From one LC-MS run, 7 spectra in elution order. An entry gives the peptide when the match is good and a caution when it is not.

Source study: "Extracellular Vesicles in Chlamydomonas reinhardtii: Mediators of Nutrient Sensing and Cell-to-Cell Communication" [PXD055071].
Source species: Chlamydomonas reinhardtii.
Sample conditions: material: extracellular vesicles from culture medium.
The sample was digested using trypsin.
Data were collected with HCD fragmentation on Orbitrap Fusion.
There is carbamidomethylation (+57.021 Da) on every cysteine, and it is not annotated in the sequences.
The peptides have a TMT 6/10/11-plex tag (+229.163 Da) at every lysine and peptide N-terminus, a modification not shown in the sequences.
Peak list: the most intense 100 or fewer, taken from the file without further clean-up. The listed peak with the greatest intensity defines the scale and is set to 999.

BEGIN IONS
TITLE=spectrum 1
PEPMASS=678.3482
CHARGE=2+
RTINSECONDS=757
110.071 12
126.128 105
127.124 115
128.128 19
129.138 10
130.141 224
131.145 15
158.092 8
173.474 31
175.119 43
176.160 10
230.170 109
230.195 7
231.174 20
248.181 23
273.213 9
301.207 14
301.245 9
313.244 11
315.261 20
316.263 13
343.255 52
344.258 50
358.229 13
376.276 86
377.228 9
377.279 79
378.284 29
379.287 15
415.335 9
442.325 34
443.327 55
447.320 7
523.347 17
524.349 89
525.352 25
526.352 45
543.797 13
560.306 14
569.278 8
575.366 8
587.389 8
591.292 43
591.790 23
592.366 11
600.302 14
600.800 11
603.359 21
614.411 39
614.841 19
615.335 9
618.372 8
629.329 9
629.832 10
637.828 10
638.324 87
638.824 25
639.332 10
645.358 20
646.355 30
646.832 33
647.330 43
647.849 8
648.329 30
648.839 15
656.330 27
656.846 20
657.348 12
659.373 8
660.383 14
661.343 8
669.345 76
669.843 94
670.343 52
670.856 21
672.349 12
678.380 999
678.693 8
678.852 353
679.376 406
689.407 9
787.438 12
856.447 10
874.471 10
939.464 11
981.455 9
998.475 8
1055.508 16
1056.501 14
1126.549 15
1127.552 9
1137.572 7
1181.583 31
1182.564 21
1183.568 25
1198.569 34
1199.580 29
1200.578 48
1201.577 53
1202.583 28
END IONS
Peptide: AGW[+15.9949]VQSYGSR
Estimated probability: 65%
Other possibilities: none close
Ions assigned: 175.119 (y1) | 569.278 (y5) | 998.475 (y8) | 1055.508 (y9) | 301.207 (b1) | 358.229 (b2) | 560.306 (b3) | 659.373 (b4) | 787.438 (b5) | 874.471 (b6) | 1181.583 (b9) | 158.092 (y1-17) | 981.455 (y8-17) | 856.447 (b6-18) | 273.213 (a1) | 669.345 (prec-18^2) | 669.843 (prec-17^2) | 230.170 (cleaved tag) | 126.128 (tag reporter) | 127.124 (tag reporter) | 128.128 (tag reporter) | 129.138 (tag reporter) | 130.141 (tag reporter) | 131.145 (tag reporter) | 231.174 (cleaved tag 13C) | 670.343 (prec-17^2 13C)

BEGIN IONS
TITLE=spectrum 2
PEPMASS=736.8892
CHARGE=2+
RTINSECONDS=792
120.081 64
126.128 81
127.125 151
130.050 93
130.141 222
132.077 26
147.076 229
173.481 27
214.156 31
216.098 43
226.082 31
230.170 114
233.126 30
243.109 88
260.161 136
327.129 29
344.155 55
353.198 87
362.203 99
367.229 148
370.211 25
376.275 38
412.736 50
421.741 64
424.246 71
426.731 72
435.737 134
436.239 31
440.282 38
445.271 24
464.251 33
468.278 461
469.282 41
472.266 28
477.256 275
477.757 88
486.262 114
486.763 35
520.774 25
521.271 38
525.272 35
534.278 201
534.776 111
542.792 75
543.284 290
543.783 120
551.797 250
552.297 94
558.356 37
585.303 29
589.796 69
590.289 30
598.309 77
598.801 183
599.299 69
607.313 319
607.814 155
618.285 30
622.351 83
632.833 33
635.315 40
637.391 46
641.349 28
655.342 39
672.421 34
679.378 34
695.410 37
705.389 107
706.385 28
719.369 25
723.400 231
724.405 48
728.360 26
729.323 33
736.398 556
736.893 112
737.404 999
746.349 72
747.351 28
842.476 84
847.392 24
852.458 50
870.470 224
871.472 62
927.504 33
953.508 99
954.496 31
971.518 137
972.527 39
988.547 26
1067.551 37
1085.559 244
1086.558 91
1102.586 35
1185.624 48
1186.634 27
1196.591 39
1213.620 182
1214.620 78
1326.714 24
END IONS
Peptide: HTPGTFTNQIQ
Estimated probability: 99%
Other possibilities: none close
Modifications: only the fixed ones; Molecular formula: C62[13C]4H102N17[15N]O20; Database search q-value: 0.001; Residues whose order the peaks leave open: P3-G4
Ions assigned: 147.076 (y1) | 260.161 (y2) | 367.229 (b1) | 468.278 (b2) | 622.351 (b4) | 723.400 (b5) | 362.203 (b5^2) | 870.470 (b6) | 435.737 (b6^2) | 971.518 (b7) | 486.262 (b7^2) | 1085.559 (b8) | 543.284 (b8^2) | 1213.620 (b9) | 607.313 (b9^2) | 1326.714 (b10) | 370.211 (y3-18) | 585.303 (y5-18) | 705.389 (b5-18) | 353.198 (b5-18^2) | 852.458 (b6-18) | 426.731 (b6-18^2) | 953.508 (b7-18) | 477.256 (b7-18^2) | 1067.551 (b8-18) | 534.278 (b8-18^2) | 1196.591 (b9-17) | 598.309 (b9-18^2) | 598.801 (b9-17^2) | 655.342 (b10-17^2) | 440.282 (a2) | 695.410 (a5) | 842.476 (a6) | 1185.624 (a9) | 736.893 (prec^2) | 216.098 (internal-TN) | 243.109 (internal-NQ) | 344.155 (internal-TNQ) | 618.285 (internal-PGTFTN) | 120.081 (imm. F) | 230.170 (cleaved tag) | 126.128 (tag reporter) | 127.125 (tag reporter) | 130.141 (tag reporter) | 436.239 (b6^2 13C) | 469.282 (b2 13C) | 477.757 (b7-18^2 13C) | 486.763 (b7^2 13C) | 534.776 (b8-18^2 13C) | 543.783 (b8^2 13C) | 599.299 (b9-17^2 13C) | 607.814 (b9^2 13C) | 724.405 (b5 13C) | 871.472 (b6 13C) | 972.527 (b7 13C) | 1086.558 (b8 13C) | 1186.634 (a9 13C) | 1214.620 (b9 13C)

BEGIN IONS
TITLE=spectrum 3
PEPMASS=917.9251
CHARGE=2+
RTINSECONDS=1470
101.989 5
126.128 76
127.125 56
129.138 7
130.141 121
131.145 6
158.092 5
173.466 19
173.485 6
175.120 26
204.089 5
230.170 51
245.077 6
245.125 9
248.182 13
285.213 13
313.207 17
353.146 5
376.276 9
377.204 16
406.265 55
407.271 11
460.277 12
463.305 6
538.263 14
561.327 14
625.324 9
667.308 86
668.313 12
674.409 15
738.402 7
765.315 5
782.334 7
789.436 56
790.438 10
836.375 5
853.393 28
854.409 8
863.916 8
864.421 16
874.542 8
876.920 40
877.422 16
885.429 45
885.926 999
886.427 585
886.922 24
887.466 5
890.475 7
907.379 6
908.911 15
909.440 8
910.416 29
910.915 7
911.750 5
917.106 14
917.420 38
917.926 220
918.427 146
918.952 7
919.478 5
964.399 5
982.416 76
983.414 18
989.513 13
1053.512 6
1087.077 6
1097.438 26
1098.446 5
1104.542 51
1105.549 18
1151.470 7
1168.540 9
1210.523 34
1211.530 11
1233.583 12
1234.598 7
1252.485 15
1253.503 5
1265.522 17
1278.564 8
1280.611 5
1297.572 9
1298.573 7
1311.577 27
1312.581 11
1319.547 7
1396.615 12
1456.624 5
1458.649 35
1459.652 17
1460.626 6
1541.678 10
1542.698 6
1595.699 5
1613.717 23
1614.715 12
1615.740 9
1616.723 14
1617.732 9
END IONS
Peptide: M[+15.9949]FTLDEADEM[+31.9898]LSR
Estimated probability: 85%
Other possibilities: none close
Modifications: oxidation on M1 and dioxidation on M10; Molecular formula: C73[13C]4H124N17[15N]O29S2; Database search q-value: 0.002; Residues whose order the peaks leave open: E6-A7, L11-S12
Ions assigned: 175.120 (y1) | 538.263 (y4) | 667.308 (y5) | 782.334 (y6) | 982.416 (y8) | 1097.438 (y9) | 1210.523 (y10) | 1311.577 (y11) | 1458.649 (y12) | 377.204 (b1) | 625.324 (b3) | 738.402 (b4) | 1053.512 (b7) | 1168.540 (b8) | 1297.572 (b9) | 1460.626 (b10) | 158.092 (y1-17) | 245.125 (y2-17) | 765.315 (y6-17) | 964.399 (y8-18) | 460.277 (b2-64) | 561.327 (b3-64) | 674.409 (b4-64) | 789.436 (b5-64) | 989.513 (b7-64) | 1104.542 (b8-64) | 1233.583 (b9-64) | 1396.615 (b10-64) | 885.926 (prec-64^2) | 908.911 (prec-18^2) | 917.926 (prec^2) | 230.170 (cleaved tag) | 126.128 (tag reporter) | 127.125 (tag reporter) | 129.138 (tag reporter) | 130.141 (tag reporter) | 131.145 (tag reporter) | 668.313 (y5 13C) | 790.438 (b5-64 13C) | 886.427 (prec-64^2 13C) | 886.922 (prec-64^2 13C2) | 918.427 (prec^2 13C) | 983.414 (y8 13C) | 1098.446 (y9 13C) | 1105.549 (b8-64 13C) | 1211.530 (y10 13C) | 1298.573 (b9 13C) | 1312.581 (y11 13C) | 1459.652 (y12 13C)

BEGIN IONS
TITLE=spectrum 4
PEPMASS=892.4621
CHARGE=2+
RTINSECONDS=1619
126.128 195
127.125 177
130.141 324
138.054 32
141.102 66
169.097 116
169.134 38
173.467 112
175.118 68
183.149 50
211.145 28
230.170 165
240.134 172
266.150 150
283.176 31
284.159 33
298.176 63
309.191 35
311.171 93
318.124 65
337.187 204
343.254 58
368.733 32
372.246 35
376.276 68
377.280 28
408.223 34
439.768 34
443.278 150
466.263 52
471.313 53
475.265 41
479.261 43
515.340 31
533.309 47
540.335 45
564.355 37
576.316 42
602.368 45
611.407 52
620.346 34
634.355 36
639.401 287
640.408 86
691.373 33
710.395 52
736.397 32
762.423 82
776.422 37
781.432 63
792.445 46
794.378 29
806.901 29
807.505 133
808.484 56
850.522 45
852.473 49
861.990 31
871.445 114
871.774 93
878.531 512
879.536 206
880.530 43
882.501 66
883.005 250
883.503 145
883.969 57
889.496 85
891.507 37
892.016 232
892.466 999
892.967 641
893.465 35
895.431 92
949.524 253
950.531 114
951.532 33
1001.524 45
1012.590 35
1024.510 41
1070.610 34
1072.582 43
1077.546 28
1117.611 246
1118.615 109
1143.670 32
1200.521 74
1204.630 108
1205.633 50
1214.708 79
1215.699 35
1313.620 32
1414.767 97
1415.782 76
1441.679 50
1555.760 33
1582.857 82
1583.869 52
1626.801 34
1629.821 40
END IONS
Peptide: LQIW[+3.9949]DTAGQESFR
Estimated probability: 40%
Other possibilities: none close
Ions assigned: 175.118 (y1) | 794.378 (y7) | 895.431 (y8) | 1200.521 (y10) | 1313.620 (y11) | 1441.679 (y12) | 343.254 (b1) | 471.313 (b2) | 889.496 (b5) | 892.466 (prec^2) | 230.170 (cleaved tag) | 126.128 (tag reporter) | 127.125 (tag reporter) | 130.141 (tag reporter) | 892.967 (prec^2 13C) | 893.465 (prec^2 13C2)

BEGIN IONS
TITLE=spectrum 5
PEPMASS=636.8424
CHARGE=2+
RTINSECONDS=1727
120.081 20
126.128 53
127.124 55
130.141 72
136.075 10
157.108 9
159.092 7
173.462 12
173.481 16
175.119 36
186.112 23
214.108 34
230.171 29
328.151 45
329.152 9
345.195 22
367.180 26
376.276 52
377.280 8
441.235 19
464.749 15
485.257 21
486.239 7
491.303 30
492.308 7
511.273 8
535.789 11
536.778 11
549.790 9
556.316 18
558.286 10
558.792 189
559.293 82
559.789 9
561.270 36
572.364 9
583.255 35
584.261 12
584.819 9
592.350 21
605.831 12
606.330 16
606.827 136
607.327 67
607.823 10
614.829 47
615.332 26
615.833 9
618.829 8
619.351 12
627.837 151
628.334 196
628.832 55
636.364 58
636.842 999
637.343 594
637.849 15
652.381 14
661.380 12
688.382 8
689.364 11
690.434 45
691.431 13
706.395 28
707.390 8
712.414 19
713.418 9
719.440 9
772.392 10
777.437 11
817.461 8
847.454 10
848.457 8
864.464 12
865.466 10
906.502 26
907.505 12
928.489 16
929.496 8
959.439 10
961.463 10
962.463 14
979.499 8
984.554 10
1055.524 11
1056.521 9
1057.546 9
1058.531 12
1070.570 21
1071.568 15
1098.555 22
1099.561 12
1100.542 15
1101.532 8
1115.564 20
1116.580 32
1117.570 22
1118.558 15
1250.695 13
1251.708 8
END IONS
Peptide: DTDILAAFR with a sodium ion in place of a proton (+21.982 Da) (unlocalised)
Estimated probability: 35%
Other possibilities: none close
Ions assigned: 175.119 (y1) | 690.434 (y6) | 906.502 (y8) | 367.180 (b1) | 583.255 (b3) | 1098.555 (b8) | 157.108 (y1-18) | 1070.570 (a8) | 627.837 (prec-18^2) | 628.334 (prec-17^2) | 636.842 (prec^2) | 120.081 (imm. F) | 230.171 (cleaved tag) | 126.128 (tag reporter) | 127.124 (tag reporter) | 130.141 (tag reporter) | 584.261 (b3 13C) | 628.832 (prec-17^2 13C) | 637.343 (prec^2 13C) | 637.849 (prec^2 13C2) | 907.505 (y8 13C) | 1071.568 (a8 13C) | 1099.561 (b8 13C)

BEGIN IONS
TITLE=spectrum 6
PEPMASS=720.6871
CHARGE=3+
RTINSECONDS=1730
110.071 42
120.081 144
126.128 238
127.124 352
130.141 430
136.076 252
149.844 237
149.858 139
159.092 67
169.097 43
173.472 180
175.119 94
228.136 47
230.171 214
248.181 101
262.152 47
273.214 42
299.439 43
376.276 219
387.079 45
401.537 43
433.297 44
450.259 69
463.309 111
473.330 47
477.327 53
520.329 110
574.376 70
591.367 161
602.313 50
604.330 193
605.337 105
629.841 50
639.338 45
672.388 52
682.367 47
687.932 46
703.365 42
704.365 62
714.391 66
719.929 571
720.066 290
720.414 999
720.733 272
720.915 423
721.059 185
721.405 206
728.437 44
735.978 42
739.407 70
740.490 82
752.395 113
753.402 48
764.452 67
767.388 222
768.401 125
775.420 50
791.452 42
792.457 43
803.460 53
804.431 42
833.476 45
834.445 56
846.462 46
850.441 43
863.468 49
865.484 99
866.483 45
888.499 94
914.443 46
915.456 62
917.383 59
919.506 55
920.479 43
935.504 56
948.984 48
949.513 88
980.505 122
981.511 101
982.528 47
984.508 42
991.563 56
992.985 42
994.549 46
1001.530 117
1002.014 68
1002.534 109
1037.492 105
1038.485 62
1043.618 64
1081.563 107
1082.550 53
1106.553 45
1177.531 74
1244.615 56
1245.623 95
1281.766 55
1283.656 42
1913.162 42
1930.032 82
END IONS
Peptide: GYPGYM[+15.9949]YTDLATIYER isolated at M+2
Estimated probability: 99%
Other possibilities: none close
Modifications: oxidation on M6; Molecular formula: C96[13C]4H145N20[15N]O30S; Residues whose order the peaks leave open: G1-Y2, P3-G4, A11-E15
Ions assigned: 175.119 (y1) | 752.395 (y6) | 865.484 (y7) | 980.505 (y8) | 1081.563 (y9) | 1244.615 (y10) | 450.259 (b2) | 604.330 (b4) | 767.388 (b5) | 914.443 (b6) | 136.076 (imm. Y) | 230.171 (cleaved tag) | 126.128 (tag reporter) | 127.124 (tag reporter) | 130.141 (tag reporter) | 605.337 (b4 13C) | 753.402 (y6 13C) | 866.483 (y7 13C) | 981.511 (y8 13C) | 1245.623 (y10 13C)

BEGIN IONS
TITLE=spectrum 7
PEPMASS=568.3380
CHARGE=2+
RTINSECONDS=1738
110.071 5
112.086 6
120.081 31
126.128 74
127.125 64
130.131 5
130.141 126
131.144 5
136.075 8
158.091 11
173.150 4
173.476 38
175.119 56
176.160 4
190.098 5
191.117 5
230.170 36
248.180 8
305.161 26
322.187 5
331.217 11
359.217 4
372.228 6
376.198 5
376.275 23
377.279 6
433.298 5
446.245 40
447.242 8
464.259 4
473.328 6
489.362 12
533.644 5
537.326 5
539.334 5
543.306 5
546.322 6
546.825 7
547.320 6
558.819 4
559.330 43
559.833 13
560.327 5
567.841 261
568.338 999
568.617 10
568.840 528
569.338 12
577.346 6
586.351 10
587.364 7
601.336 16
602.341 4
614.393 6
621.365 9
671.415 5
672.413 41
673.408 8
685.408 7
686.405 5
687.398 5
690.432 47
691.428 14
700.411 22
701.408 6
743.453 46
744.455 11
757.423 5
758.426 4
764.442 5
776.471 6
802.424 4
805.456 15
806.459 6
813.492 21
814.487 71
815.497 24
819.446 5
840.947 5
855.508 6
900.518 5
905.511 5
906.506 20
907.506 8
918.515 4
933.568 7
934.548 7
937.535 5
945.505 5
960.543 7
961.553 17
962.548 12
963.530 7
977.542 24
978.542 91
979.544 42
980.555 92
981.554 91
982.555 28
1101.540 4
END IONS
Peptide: TDILAAFR
Estimated probability: 99%
Other possibilities: none close
Modifications: only the fixed ones; Molecular formula: C49[13C]4H87N12[15N]O14; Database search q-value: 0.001; Residues whose order the peaks leave open: none
Ions assigned: 175.119 (y1) | 322.187 (y2) | 464.259 (y4) | 577.346 (y5) | 690.432 (y6) | 805.456 (y7) | 331.217 (b1) | 446.245 (b2) | 559.330 (b3) | 672.413 (b4) | 743.453 (b5) | 814.487 (b6) | 961.553 (b7) | 158.091 (y1-17) | 305.161 (y2-17) | 376.198 (y3-17) | 673.408 (y6-17) | 568.338 (prec^2) | 112.086 (imm. R-17) | 120.081 (imm. F) | 230.170 (cleaved tag) | 126.128 (tag reporter) | 127.125 (tag reporter) | 130.131 (tag reporter) | 130.141 (tag reporter) | 131.144 (tag reporter) | 568.840 (prec^2 13C) | 569.338 (prec^2 13C2) | 744.455 (b5 13C) | 806.459 (y7 13C) | 815.497 (b6 13C) | 962.548 (b7 13C)